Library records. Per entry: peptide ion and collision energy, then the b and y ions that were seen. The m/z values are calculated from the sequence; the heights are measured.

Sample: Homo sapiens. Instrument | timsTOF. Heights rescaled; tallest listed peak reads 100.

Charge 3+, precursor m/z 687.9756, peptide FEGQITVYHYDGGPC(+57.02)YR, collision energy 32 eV
277.118 51 b2
462.198 52 b4
575.282 39 b5
595.266 49 y4
644.264 75 y10++
652.287 68 y5
676.330 67 b6
693.798 73 y11++
709.309 21 y6
744.322 51 y12++
775.398 50 b7
800.864 62 y13++
824.336 28 y7
893.404 100 y15++
957.926 70 y16++
987.399 52 y8
1124.458 50 y9
1287.521 20 y10
1386.590 18 y11

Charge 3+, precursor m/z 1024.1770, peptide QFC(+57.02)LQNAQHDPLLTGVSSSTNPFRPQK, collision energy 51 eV
372.224 30 y3
436.165 48 b3
528.325 13 y4
549.249 49 b4
621.770 19 b10++
624.820 95 y11++
670.296 51 b11++
674.354 52 y12++
677.308 25 b5
702.865 76 y13++
726.838 100 b12++
753.389 42 y14++
772.446 49 y6
833.904 39 b14++
862.388 12 b7
866.473 44 y16++
886.489 25 y7
914.999 46 y17++
987.537 43 y8
990.446 16 b8
1074.569 24 y9
1161.601 37 y10
1248.633 56 y11
1347.702 38 y12
1398.198 49 y25++
1404.723 5 y13
1505.771 28 y14

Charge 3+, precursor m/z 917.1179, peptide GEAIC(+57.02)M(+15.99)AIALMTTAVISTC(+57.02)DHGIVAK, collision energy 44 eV
187.071 67 b2
430.302 46 y4
531.223 52 b5
544.264 40 y10++
624.383 28 y6
650.340 72 y12++
749.296 18 b7
786.906 24 y15++
862.380 45 b8
899.440 48 y8
908.968 58 y17++
944.487 61 y18++
1000.488 28 y9
1046.501 36 b10
1087.520 17 y10
1110.065 100 y21++

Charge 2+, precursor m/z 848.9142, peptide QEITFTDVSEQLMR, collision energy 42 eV
258.108 50 b2
306.159 70 y2
371.193 68 b3
547.302 64 y4
676.345 46 y5
720.356 70 b6
763.377 41 y6
862.445 36 y7
934.452 17 b8
977.472 66 y8
1078.520 100 y9
1225.588 8 y10
1326.636 63 y11

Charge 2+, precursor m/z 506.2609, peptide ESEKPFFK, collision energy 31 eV
294.181 30 y2
441.250 100 y3
538.302 99 y4
666.397 60 y5
718.341 29 b6
795.440 30 y6
865.409 15 b7
882.472 16 y7

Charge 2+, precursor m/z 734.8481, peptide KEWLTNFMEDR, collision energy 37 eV
258.145 34 b2
290.146 62 y2
419.188 26 y3
444.224 32 b3
550.229 54 y4
557.308 48 b4
658.356 64 b5
697.297 34 y5
772.399 17 b6
811.340 93 y6
912.388 100 y7
919.467 24 b7
1025.472 29 y8
1050.508 25 b8
1179.550 10 b9
1211.551 50 y9
1294.577 4 b10
1340.594 13 y10

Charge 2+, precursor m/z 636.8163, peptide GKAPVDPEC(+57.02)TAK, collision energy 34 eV
257.161 91 b3
479.228 37 y4
568.309 56 b6
705.324 64 y6
820.351 49 y7
919.419 42 y8
1016.472 100 y9
1087.509 15 y10

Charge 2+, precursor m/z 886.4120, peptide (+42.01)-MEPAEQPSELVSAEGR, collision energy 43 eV
303.101 52 b2
361.183 26 y3
400.154 31 b3
471.191 44 b4
519.252 64 y5
600.233 25 b5
618.321 18 y6
728.292 22 b6
731.405 26 y7
860.447 19 y8
947.479 23 y9
1044.532 100 y10
1172.591 8 y11
1372.670 30 y13
1469.723 37 y14

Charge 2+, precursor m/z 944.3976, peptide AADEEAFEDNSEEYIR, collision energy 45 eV
258.108 29 b3
288.203 17 y2
387.151 41 b4
451.266 38 y3
516.194 75 b5
580.309 49 y4
587.231 100 b6
709.352 39 y5
734.299 51 b7
796.384 60 y6
863.342 22 b8
910.427 74 y7
978.369 24 b9
1025.453 67 y8
1092.412 12 b10
1154.496 69 y9
1179.444 4 b11
1301.564 42 y10
1308.486 7 b12
1372.602 41 y11
1437.529 8 b13
1501.644 16 y12
1630.687 2 y13

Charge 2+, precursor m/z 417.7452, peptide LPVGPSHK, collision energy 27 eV
284.172 32 y2
468.257 22 y4
525.278 32 y5
624.346 100 y6
721.399 20 y7

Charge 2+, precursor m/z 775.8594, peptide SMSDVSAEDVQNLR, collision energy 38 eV
219.080 67 b2
402.246 48 y3
421.139 26 b4
520.207 58 b5
607.239 33 b6
629.373 38 y5
744.400 78 y6
873.442 21 y7
944.480 21 y8
1031.512 100 y9
1130.580 22 y10
1245.607 59 y11